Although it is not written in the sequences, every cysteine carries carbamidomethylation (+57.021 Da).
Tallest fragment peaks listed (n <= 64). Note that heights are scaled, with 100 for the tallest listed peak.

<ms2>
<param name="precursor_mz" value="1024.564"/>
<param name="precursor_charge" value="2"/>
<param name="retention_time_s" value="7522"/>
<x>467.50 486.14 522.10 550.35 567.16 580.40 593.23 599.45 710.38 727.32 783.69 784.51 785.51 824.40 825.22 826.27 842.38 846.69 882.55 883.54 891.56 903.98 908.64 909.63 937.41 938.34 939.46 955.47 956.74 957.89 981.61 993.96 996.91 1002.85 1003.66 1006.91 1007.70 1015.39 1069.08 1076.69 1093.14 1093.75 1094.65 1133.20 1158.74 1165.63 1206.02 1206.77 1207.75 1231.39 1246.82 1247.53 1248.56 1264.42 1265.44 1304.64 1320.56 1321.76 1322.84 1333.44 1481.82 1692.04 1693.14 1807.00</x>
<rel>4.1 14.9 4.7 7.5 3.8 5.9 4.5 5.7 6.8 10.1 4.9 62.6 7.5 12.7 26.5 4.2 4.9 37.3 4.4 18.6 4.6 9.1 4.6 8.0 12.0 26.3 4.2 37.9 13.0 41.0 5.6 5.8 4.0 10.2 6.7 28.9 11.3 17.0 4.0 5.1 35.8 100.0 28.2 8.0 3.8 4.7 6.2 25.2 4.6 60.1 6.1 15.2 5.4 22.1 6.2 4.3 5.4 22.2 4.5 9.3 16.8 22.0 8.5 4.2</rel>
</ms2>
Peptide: QLDPLCDIPLVGFINSLK[+6.0201]
Probability: 99%
Alternatives: none
PTMs: a heavy SILAC label on K18; Molecular formula: C87[13C]6H152N22O27S; Theoretical neutral mass: 2047.1119 Da; Explained intensity: 59%; Species: Mus musculus; Neutral mass: 2047.113 Da; Order not fixed by the main ion series: Q1-L2, P4-L5, P9-L10, G12-F13, N15-K18
Fragment matches:
y4	467.50
y5	580.40
y7	784.51
y8	883.54
y10	1093.75
y11	1206.77
y12	1321.76
y13	1481.82
y15	1692.04
y15++	846.69
y16	1807.00
y16++	903.98
b6	727.32
b7	842.38
b8	955.47
b10	1165.63
y10-NH3	1076.69
b5-NH3	550.35
b7-H2O	824.40
b7-NH3	825.22
b8-H2O	937.41
b8-NH3	938.34
b12-NH3	1304.64
parent-H2O++	1015.39
y7 iso1	785.51
b7-NH3 iso1	826.27
b8-NH3 iso1	939.46
y10 iso1	1094.65
y11 iso1	1207.75
y12 iso1	1322.84
y15 iso1	1693.14

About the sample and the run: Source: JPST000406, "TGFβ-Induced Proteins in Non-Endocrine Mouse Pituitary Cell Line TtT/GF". In terms of species, the sample is from Mus musculus. Conditions of this sample: strain: TtT/GF; material: cultured cells; silac mix: vehicle (light) and TGFβ (heavy); fraction: fraction 3. The proteins had been digested by trypsin. Spectrometer: LTQ Orbitrap. Low-resolution MS/MS; allow 0.5 m/z on fragment masses.